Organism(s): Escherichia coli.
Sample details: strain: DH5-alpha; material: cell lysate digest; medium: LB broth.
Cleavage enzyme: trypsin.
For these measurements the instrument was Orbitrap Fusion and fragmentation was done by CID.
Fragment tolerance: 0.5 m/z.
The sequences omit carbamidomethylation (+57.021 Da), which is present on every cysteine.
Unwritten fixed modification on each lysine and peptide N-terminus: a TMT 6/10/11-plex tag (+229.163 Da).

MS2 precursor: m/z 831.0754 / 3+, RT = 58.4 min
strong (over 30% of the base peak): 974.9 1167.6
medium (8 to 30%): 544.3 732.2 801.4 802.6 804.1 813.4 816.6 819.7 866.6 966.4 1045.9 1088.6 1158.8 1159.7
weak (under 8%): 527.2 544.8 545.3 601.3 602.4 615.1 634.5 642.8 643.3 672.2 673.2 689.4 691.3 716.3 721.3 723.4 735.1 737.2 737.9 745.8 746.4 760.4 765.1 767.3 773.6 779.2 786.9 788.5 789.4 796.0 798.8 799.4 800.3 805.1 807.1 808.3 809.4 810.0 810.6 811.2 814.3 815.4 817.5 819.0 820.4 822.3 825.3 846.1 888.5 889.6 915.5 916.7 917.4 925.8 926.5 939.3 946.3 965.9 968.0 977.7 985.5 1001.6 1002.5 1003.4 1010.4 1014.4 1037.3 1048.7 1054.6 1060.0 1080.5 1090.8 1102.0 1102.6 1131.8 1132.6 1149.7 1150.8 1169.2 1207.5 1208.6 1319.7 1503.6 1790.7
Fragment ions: y5 at 544.3, y7 +TD at 760.4, y8 +Q at 888.5, y9 +I at 1001.6, b4 at 601.3, b6 +AE at 801.4, b7 +N at 915.5, b12^2 at 802.6, b13^2 +Q at 866.6, b15^2 +TD at 974.9, b17^2 +AA at 1045.9, b19^2 +IN at 1158.8, y8 iso1 at 889.6
Leading candidate: SGLNAENYENFIQTDAAINR with a sodium ion in place of a proton (+21.982 Da); the site is not settled, low, 40%; another sequence or form, low, 60%
Measured neutral mass: 2490.204 Da